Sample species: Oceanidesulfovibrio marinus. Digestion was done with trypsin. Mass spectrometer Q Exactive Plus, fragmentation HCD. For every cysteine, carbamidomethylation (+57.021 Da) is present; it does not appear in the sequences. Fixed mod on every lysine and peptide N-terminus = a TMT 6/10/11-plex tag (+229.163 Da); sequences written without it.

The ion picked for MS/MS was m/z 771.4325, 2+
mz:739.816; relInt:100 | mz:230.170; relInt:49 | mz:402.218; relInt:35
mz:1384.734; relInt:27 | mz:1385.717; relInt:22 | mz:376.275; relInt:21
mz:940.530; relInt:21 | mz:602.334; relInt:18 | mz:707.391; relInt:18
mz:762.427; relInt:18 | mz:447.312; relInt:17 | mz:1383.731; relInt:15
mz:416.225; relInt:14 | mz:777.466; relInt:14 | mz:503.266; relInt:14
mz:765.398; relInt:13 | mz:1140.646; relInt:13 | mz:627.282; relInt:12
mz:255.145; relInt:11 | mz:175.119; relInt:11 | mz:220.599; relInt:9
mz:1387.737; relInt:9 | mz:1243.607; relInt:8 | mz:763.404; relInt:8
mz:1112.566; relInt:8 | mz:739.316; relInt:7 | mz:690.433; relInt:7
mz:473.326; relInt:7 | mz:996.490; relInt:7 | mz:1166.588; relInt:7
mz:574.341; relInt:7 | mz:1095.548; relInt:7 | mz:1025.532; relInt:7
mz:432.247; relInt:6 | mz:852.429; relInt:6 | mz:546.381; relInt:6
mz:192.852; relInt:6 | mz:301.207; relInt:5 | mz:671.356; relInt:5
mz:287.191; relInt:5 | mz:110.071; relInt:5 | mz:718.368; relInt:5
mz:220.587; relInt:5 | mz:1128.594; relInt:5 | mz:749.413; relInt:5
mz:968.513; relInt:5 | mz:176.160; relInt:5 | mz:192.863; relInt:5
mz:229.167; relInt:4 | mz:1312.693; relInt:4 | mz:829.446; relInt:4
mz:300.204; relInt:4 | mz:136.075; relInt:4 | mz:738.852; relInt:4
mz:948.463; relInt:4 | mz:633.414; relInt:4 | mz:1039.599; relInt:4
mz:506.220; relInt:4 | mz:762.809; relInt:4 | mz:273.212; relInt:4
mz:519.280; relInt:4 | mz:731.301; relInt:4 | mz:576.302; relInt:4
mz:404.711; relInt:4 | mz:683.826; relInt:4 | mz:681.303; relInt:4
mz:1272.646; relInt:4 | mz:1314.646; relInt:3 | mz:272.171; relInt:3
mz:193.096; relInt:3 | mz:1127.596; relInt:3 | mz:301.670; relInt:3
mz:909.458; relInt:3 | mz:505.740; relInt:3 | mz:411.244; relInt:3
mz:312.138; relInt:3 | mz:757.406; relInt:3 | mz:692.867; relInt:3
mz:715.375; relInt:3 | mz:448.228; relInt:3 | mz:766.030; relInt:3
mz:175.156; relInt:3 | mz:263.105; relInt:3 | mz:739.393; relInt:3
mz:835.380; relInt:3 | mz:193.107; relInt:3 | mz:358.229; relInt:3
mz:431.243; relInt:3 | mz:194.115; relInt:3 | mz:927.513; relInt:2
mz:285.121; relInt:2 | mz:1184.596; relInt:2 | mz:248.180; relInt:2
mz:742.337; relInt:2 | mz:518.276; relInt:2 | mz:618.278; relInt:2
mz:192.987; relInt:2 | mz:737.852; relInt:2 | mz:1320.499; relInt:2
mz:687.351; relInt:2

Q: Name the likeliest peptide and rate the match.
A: GDTVYSGSVAK
Posterior probability: 99%

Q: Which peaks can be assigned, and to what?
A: [(136.08, "immonium Y"), (230.17, "cleaved tag"), (287.19, "b1"), (376.28, "y1"), (402.22, "b2"), (447.31, "y2"), (503.27, "b3"), (546.38, "y3"), (574.34, "a4"), (602.33, "b4"), (633.41, "y4"), (690.43, "y5"), (762.43, "p-H2O++"), (765.40, "b5"), (777.47, "y6"), (852.43, "b6"), (909.46, "b7"), (940.53, "y7"), (996.49, "b8"), (1039.60, "y8"), (1095.55, "b9"), (1140.65, "y9"), (1166.59, "b10")]
Another precursor seems to contribute: AMSGPGVVAEGSPR, charge 2, m/z 772.41; its peaks: y1 175.12, y2 272.17, y4 416.23, b2 432.25, b3 519.28, b4 576.30, y7 715.38, b7 829.45, y10 968.51, y11 1025.53, y12 1112.57, b10 1128.59, y13 1243.61, b12 1272.65